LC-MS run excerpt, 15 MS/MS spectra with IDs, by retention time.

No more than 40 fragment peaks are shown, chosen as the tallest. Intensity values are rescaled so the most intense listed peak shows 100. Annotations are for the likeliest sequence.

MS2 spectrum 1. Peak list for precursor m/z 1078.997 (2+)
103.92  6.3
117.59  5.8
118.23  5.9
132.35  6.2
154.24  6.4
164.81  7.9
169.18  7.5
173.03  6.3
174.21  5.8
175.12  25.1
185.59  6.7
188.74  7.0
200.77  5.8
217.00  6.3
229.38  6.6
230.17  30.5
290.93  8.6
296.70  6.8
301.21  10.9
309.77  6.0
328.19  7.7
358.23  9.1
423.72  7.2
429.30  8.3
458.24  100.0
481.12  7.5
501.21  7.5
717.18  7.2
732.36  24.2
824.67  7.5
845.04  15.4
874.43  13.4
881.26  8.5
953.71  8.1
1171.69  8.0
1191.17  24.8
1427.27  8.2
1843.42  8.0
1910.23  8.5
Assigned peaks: 175.12 y1 +R; 458.24 y4 +GPE; 301.21 b1 +[TMT6plex]-A; 358.23 b2 +G; 732.36 b5 +VC[Carbamidomethyl]D; 874.43 b7 +AA; 429.30 a3; 230.17 tag ion
Likeliest peptide: [TMT6plex]-AGVC[Carbamidomethyl]DAAAPGEGGGGGADGPER (prob. 90%)
Calculated monoisotopic mass: 2155.9755 Da
Intensity explained: 47%
Source protein: Transmembrane anterior posterior transformation protein 1 (Tapt1, Q4VBD2)

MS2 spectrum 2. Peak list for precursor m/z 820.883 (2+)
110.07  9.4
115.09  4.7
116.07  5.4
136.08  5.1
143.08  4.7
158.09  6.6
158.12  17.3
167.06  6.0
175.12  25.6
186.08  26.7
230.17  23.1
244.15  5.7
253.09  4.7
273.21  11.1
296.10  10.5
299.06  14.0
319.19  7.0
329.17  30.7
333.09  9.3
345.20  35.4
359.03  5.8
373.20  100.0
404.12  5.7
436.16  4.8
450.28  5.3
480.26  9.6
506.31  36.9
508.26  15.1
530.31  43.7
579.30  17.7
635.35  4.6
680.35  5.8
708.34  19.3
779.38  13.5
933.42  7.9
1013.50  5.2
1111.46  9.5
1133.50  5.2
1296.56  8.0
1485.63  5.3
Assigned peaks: 175.12 y1 +R; 530.31 y6; 933.42 y10; 1133.50 y12 +AE; 1296.56 y13 +Y; 345.20 b1 +[TMT6plex]-D; 508.26 b2 +Y; 579.30 b3 +A; 708.34 b4 +E; 779.38 b5 +A; 1111.46 b8 +C[Carbamidomethyl]GD; 158.09 y1-NH3; 480.26 a2; 680.35 a4; 333.09 C[Carbamidomethyl]GD internal; 404.12 AC[Carbamidomethyl]GD internal; 136.08 immonium Y; 230.17 tag ion
Likeliest peptide: [TMT6plex]-DYAEAC[Carbamidomethyl]GDAAAAAR (prob. 99%)
Calculated monoisotopic mass: 1639.7463 Da
Intensity explained: 45%
Source protein: Mitochondrial import inner membrane translocase subunit Tim29 (Timm29, Q8BGX2)

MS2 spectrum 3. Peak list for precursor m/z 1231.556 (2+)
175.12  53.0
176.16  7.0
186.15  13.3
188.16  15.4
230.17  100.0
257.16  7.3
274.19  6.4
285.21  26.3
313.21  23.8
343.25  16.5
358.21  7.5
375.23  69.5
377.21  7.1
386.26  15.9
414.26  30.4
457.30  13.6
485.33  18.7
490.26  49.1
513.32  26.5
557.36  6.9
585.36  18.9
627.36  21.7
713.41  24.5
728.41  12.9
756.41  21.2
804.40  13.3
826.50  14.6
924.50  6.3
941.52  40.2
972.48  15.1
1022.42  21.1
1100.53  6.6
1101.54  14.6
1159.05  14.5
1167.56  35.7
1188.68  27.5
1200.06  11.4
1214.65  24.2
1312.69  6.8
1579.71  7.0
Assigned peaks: 175.12 y1 +R; 274.19 y2 +V; 375.23 y3 +T; 490.26 y4 +D; 377.21 b1 +[TMT6plex]-M[Oxidation]; 257.16 y2-NH3; 358.21 y3-NH3; 1022.42 y9-CH4SO; 414.26 b2-CH4SO; 513.32 b3-CH4SO; 627.36 b4-CH4SO; 756.41 b5-CH4SO; 972.48 b7-CH4SO; 1312.69 b10-CH4SO; 230.17 tag ion
Likeliest peptide: [TMT6plex]-M[Oxidation]TVNESEQLVSC[Carbamidomethyl]SM[Oxidation]DDTVR (prob. 90%)
Calculated monoisotopic mass: 2461.0974 Da
Intensity explained: 51%
Source protein: WD repeat-containing protein 1 (Wdr1, O88342)

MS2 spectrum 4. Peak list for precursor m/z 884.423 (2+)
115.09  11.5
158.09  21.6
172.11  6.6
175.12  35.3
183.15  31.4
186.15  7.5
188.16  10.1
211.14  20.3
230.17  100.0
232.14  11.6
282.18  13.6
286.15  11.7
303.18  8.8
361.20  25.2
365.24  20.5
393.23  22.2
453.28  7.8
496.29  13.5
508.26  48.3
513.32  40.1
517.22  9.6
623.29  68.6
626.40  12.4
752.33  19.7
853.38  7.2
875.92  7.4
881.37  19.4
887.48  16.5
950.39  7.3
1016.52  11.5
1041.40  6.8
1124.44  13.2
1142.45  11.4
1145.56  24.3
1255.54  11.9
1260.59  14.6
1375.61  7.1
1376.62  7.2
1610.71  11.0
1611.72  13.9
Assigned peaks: 175.12 y1 +R; 232.14 y2 +G; 303.18 y3 +A; 513.32 y5 +PI; 626.40 y6 +L; 887.48 y8 +C[Carbamidomethyl]T; 1016.52 y9 +E; 1145.56 y10 +E; 1260.59 y11 +D; 1375.61 y12 +D; 393.23 b1 +[TMT6plex]-Y; 508.26 b2 +D; 623.29 b3 +D; 752.33 b4 +E; 881.37 b5 +E; 1041.40 b6 +C[Carbamidomethyl]; 1142.45 b7 +T; 1255.54 b8 +L; 158.09 y1-NH3; 286.15 y3-NH3; 496.29 y5-NH3; 1124.44 b7-H2O; 365.24 a1; 853.38 a5; 875.92 parent-NH3^2+; 183.15 LP-CO internal; 211.14 LP internal; 282.18 PIA internal; 230.17 tag ion; 1376.62 y12 isotope
Likeliest peptide: [TMT6plex]-YDDEEC[Carbamidomethyl]TLPIAGR (prob. 99%)
Calculated monoisotopic mass: 1766.8348 Da
Intensity explained: 86%
Source protein: Fibrillin-1 (Fbn1, Q61554)

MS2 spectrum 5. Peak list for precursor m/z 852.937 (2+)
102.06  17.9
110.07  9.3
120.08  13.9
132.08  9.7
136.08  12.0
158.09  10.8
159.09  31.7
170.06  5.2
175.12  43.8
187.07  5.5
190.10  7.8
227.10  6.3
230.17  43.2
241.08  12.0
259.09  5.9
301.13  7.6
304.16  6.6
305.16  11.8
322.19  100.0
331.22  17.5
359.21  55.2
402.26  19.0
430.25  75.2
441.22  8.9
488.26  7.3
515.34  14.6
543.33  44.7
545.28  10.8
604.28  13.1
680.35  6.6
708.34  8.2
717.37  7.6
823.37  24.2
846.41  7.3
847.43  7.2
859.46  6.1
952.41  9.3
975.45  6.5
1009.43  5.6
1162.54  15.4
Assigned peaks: 175.12 y1 +R; 322.19 y2 +F; 1162.54 y9; 359.21 b1 +[TMT6plex]-E; 430.25 b2 +A; 543.33 b3 +I; 158.09 y1-NH3; 305.16 y2-NH3; 331.22 a1; 402.26 a2; 515.34 a3; 227.10 PE internal; 241.08 EE-H2O internal; 259.09 EE internal; 102.06 immonium E; 120.08 immonium F; 230.17 tag ion
Likeliest peptide: [TMT6plex]-EAIPEEQELDFR (prob. 90%)
Calculated monoisotopic mass: 1703.8569 Da
Intensity explained: 69%
Source protein: GRB10-interacting GYF protein 1 (Gigyf1, Q99MR1)
Likely interfering peptide: [TMT6plex]-EEGYDEGEEEWEEIYHER/3 at m/z 853.04, with 304.16 y2; 441.22 y3; 488.26 b2; 545.28 b3; 604.28 y4; 708.34 b4; 717.37 y5; 823.37 b5; 846.41 y6; 952.41 b6; 975.45 y7; 1009.43 b7

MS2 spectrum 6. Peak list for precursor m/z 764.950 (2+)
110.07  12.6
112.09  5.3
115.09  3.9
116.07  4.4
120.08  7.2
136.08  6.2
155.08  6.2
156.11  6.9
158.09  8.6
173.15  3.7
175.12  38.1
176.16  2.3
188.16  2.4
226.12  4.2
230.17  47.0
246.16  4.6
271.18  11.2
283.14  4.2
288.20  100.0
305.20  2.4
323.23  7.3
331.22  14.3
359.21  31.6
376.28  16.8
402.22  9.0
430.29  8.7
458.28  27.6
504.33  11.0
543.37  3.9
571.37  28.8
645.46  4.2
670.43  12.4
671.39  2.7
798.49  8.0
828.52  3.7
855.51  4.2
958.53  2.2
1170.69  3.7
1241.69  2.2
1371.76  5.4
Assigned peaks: 175.12 y1 +R; 288.20 y2 +L; 958.53 y9; 1170.69 y11 +VL; 359.21 b1 +[TMT6plex]-E; 458.28 b2 +V; 571.37 b3 +L; 670.43 b4 +V; 798.49 b5 +Q; 855.51 b6 +G; 1241.69 b10; 158.09 y1-NH3; 271.18 y2-NH3; 331.22 a1; 430.29 a2; 543.37 a3; 112.09 immonium R-NH3; 230.17 tag ion
Likeliest peptide: [TMT6plex]-EVLVQGTIGDLR (prob. 99%)
Calculated monoisotopic mass: 1527.8823 Da
Intensity explained: 73%

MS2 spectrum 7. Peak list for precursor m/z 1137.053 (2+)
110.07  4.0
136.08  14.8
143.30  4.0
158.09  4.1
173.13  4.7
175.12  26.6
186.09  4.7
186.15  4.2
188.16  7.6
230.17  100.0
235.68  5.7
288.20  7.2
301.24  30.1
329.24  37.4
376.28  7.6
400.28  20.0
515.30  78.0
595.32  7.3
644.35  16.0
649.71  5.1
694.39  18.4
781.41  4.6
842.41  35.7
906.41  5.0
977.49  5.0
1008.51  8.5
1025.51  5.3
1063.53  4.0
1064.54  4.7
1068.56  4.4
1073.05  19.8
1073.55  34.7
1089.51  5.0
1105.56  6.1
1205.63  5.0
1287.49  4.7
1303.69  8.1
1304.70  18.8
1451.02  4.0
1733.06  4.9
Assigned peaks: 175.12 y1 +R; 288.20 y2 +I; 595.32 y5 +GYS; 694.39 y6 +V; 1008.51 y9 +GQE; 329.24 b1 +[TMT6plex]-V; 400.28 b2 +A; 515.30 b3 +D; 644.35 b4 +E; 906.41 b6 +M[Oxidation]D; 158.09 y1-NH3; 1303.69 y12-CH4SO; 842.41 b6-CH4SO; 301.24 a1; 186.09 GQ internal; 136.08 immonium Y; 230.17 tag ion
Likeliest peptide: [TMT6plex]-VADEM[Oxidation]DVM[Oxidation]LGQEVGYSIR (prob. 99%)
Calculated monoisotopic mass: 2272.0918 Da
Intensity explained: 71%
Source protein: ATP-dependent RNA helicase DHX15 (Dhx15, O35286)

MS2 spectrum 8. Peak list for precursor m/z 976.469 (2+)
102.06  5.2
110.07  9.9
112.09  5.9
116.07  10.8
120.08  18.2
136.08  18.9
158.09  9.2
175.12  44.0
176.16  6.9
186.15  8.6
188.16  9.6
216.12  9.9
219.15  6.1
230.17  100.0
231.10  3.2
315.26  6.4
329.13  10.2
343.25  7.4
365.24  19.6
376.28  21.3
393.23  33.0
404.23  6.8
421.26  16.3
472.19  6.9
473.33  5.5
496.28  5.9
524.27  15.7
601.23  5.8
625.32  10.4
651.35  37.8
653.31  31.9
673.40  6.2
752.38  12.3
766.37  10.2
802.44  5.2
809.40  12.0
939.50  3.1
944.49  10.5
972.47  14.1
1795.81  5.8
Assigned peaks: 175.12 y1 +R; 421.26 y3 +FV; 651.35 y5 +TE; 766.37 y6 +D; 393.23 b1 +[TMT6plex]-Y; 524.27 b2 +M; 653.31 b3 +E; 752.38 b4 +V; 809.40 b5 +G; 972.47 b6 +Y; 158.09 y1-NH3; 404.23 y3-NH3; 365.24 a1; 496.28 a2; 625.32 a3; 231.10 TE internal; 102.06 immonium E; 112.09 immonium R-NH3; 120.08 immonium F; 136.08 immonium Y; 230.17 tag ion
Likeliest peptide: [TMT6plex]-YMEVGYVDDTEFVR (prob. 99%)
Calculated monoisotopic mass: 1950.9236 Da
Intensity explained: 73%

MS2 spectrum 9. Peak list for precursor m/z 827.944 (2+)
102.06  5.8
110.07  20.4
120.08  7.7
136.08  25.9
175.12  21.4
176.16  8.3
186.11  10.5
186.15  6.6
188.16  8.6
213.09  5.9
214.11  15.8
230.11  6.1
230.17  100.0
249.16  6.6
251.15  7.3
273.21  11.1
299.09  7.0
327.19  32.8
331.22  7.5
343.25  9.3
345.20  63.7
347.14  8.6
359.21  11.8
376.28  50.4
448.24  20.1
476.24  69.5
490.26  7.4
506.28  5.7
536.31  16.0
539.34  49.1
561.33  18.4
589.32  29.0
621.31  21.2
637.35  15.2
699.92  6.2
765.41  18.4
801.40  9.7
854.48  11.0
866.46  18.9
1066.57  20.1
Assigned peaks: 376.28 y1 +K[TMT6plex]; 539.34 y2 +Y; 854.48 y5 +LSD; 1066.57 y7 +PD; 345.20 b1 +[TMT6plex]-D; 476.24 b2 +M; 589.32 b3 +I; 801.40 b5 +PD; 448.24 a2; 561.33 a3; 213.09 PD internal; 136.08 immonium Y; 230.17 tag ion
Likeliest peptide: [TMT6plex]-DMIPDLSDYK[TMT6plex] (prob. 99%)
Calculated monoisotopic mass: 1653.8690 Da
Intensity explained: 59%

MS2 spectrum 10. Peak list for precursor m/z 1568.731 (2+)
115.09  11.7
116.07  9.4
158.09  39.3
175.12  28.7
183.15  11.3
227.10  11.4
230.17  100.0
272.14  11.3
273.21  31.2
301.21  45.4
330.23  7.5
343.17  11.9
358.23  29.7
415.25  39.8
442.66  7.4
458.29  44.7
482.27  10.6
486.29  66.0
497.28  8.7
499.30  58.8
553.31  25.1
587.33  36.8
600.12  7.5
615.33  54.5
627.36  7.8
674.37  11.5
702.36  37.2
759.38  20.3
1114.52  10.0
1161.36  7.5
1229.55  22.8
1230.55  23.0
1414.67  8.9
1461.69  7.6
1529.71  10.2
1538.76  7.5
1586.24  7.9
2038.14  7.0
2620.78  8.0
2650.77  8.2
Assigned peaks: 175.12 y1 +R; 499.30 y5; 627.36 y6 +Q; 301.21 b1 +[TMT6plex]-A; 358.23 b2 +G; 415.25 b3 +G; 486.29 b4 +A; 615.33 b5 +E; 702.36 b6 +S; 759.38 b7 +G; 1114.52 b10 +PEE; 1229.55 b11 +D; 158.09 y1-NH3; 272.14 y3-NH3; 482.27 y5-NH3; 273.21 a1; 330.23 a2; 458.29 a4; 587.33 a5; 674.37 a6; 227.10 PE internal; 230.17 tag ion; 1230.55 b11 isotope
Likeliest peptide: [TMT6plex]-AGGAESGPEEDALSLGAEAC[Carbamidomethyl]NFM[Oxidation]QPLGGR (prob. 90%)
Calculated monoisotopic mass: 3135.4440 Da
Intensity explained: 82%
Source protein: Synaptopodin 2-like protein (Synpo2l, Q8BWB1)

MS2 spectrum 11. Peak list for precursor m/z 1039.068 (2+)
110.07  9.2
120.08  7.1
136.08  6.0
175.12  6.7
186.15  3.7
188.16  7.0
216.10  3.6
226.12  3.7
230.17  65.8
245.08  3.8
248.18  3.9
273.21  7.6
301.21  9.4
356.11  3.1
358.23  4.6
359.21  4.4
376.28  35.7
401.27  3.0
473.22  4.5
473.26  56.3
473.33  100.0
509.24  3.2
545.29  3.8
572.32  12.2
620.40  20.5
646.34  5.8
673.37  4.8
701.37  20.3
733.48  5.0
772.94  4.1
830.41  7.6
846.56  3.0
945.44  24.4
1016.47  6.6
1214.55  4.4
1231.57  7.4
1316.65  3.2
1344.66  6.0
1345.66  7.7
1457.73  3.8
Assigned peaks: 376.28 y1 +K[TMT6plex]; 473.33 y2 +P; 620.40 y3 +F; 733.48 y4 +I; 846.56 y5 +L; 301.21 b1 +[TMT6plex]-A; 358.23 b2 +G; 473.26 b3 +D; 572.32 b4 +V; 701.37 b5 +E; 830.41 b6 +E; 945.44 b7 +D; 1016.47 b8 +A; 1231.57 b10 +SQ; 1344.66 b11 +L; 1457.73 b12 +I; 273.21 a1; 673.37 a5; 1316.65 a11; 216.10 SQ internal; 245.08 ED internal; 120.08 immonium F; 230.17 tag ion; 1345.66 b11 isotope
Likeliest peptide: [TMT6plex]-AGDVEEDASQLIFPK[TMT6plex] (prob. 99%)
Calculated monoisotopic mass: 2076.1145 Da
Intensity explained: 85%
Source protein: DNA-directed RNA polymerase II subunit RPB4 (Polr2d, Q9D7M8)

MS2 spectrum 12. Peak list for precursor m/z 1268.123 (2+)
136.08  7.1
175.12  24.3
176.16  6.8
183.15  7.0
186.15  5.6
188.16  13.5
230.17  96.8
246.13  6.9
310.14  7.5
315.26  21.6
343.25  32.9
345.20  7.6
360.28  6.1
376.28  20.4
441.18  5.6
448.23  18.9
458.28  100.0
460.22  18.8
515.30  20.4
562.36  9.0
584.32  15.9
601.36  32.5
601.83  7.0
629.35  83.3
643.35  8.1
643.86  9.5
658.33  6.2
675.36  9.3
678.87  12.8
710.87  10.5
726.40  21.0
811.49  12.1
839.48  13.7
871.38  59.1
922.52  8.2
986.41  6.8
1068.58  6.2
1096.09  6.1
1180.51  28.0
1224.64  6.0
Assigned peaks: 175.12 y1 +R; 448.23 y3 +C[Carbamidomethyl]L; 871.38 y6 +MYE; 986.41 y7 +D; 1180.51 y9 +PP; 343.25 b1 +[TMT6plex]-L; 458.28 b2 +D; 515.30 b3 +G; 629.35 b4 +N; 726.40 b5 +P; 839.48 b6 +L; 1068.58 b8 +TQ; 922.52 b7-H2O; 1224.64 b10-H2O; 315.26 a1; 601.36 a4; 811.49 a6; 310.14 PPD internal; 441.18 PPDM internal; 136.08 immonium Y; 230.17 tag ion
Likeliest peptide: [TMT6plex]-LDGNPLTQSSLPPDMYEC[Carbamidomethyl]LR (prob. 99%)
Calculated monoisotopic mass: 2534.2348 Da
Intensity explained: 77%
Source protein: Lumican (Lum, P51885)

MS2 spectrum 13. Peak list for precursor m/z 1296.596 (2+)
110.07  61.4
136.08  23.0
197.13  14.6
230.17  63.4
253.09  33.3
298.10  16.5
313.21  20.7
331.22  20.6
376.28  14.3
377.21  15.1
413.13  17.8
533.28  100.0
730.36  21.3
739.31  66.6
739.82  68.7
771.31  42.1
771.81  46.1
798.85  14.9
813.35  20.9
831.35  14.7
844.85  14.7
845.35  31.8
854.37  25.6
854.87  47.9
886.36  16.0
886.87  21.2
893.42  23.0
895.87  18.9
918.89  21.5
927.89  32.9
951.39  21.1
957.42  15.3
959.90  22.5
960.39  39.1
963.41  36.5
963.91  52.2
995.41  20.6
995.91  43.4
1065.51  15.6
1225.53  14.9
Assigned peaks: 331.22 b1 +[TMT6plex]-T; 533.28 b3 +SD; 957.42 b7; 771.31 b12^2+; 844.85 b13^2+ +F; 959.90 b15^2+ +TE; 995.41 b16^2+ +A; 730.36 b6-CH4SO; 893.42 b7-CH4SO; 1065.51 b9-CH4SO; 1225.53 b10-CH4SO; 886.36 b14-H2O^2+; 413.13 C[Carbamidomethyl]HD internal; 110.07 immonium H; 136.08 immonium Y; 230.17 tag ion; 771.81 b12^2+ isotope; 886.87 b14-H2O^2+ isotope; 960.39 b15^2+ isotope; 995.91 b16^2+ isotope
Likeliest peptide: [TMT6plex]-TSDM[Oxidation]GGYATC[Carbamidomethyl]HDFTEAVITALS (prob. 90%)
Calculated monoisotopic mass: 2591.1723 Da
Intensity explained: 52%
Source protein: Isocitrate dehydrogenase [NAD] subunit, mitochondrial (Idh3b, A0A668KL51)

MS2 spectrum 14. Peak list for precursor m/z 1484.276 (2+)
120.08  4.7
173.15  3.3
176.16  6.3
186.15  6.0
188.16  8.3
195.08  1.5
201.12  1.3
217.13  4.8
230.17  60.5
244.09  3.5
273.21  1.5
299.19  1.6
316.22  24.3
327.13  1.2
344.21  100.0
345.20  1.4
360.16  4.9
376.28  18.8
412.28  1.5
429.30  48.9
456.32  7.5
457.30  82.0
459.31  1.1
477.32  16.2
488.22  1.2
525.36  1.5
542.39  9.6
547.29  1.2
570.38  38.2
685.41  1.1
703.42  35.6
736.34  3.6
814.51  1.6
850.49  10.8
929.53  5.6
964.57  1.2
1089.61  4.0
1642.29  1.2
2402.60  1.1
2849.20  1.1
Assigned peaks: 376.28 y1 +K[TMT6plex]; 477.32 y2 +T; 703.42 y4 +PE; 850.49 y5 +F; 344.21 b1 +[TMT6plex]-N; 457.30 b2 +I; 570.38 b3 +I; 814.51 b5 +PF; 929.53 b6 +D; 459.31 y2-H2O; 685.41 y4-H2O; 316.22 a1; 429.30 a2; 542.39 a3; 244.09 DQ internal; 360.16 PFD internal; 488.22 PFDQ internal; 120.08 immonium F; 230.17 tag ion
Likeliest peptide: [TMT6plex]-NIIPFDQM[Oxidation]TIDDLNEIFPETK[TMT6plex] (prob. 90%)
Calculated monoisotopic mass: 2966.5353 Da
Intensity explained: 88%
Source protein: ATP synthase peripheral stalk subunit d, mitochondrial (Atp5pd, Q9DCX2)

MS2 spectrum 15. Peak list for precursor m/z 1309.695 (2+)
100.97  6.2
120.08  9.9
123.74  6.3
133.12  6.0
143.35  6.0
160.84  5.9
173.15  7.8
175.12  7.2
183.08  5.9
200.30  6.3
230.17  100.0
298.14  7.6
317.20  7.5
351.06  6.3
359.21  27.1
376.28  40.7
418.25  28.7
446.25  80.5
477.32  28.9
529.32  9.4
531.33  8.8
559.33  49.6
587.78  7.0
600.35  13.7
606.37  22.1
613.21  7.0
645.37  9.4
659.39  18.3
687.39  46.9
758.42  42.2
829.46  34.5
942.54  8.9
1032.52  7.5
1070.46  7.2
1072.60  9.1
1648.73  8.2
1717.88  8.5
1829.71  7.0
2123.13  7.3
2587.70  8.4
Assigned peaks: 376.28 y1 +K[TMT6plex]; 477.32 y2 +T; 606.37 y3 +E; 317.20 b1 +[TMT6plex]-S; 446.25 b2 +E; 559.33 b3 +L; 687.39 b4 +Q; 758.42 b5 +A; 829.46 b6 +A; 942.54 b7 +L; 1072.60 y7-H2O; 418.25 a2; 531.33 a3; 230.17 tag ion
Likeliest peptide: [TMT6plex]-SELQAALEEAEGALELEETK[TMT6plex] (prob. 99%)
Calculated monoisotopic mass: 2617.3740 Da
Intensity explained: 69%
Source protein: Myosin-7B (Myh7b, A2AQP0)

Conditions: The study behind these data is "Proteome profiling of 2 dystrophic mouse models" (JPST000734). Organism(s): Mus musculus. The sample: strain: C57BL/6 background; material: tibialis anterior muscle; health: mixed: healthy and Duchenne muscular dystrophy models; time: 80 weeks of age; multiplexed genotypes: wild type, mdx, mdx52 (3 mice each); fraction: IEF fraction 09. Digestion enzyme: trypsin. Note that the data were acquired on Q Exactive with HCD fragmentation.